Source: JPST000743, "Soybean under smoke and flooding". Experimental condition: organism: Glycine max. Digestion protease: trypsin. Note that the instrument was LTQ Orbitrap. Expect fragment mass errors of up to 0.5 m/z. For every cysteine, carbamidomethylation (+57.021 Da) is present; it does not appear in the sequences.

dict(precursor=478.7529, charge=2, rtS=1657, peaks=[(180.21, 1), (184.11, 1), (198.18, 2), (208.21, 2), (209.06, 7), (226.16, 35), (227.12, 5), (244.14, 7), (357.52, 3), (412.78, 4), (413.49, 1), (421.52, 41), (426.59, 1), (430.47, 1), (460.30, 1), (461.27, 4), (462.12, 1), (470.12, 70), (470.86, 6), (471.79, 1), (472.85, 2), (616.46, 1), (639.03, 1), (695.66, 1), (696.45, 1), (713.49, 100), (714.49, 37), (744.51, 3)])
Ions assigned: y5 713.49; y6²⁺ +K 421.52; b2-H2O or y2-H2O 226.16; parent-H2O²⁺ 470.12; y5+i 714.49
Best hit: DKPWWPK (0.99)
Mods: none; Cleavages seen: 2 of 6; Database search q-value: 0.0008; Observed mass: 955.491 Da; Residues whose order the peaks leave open: P3-K7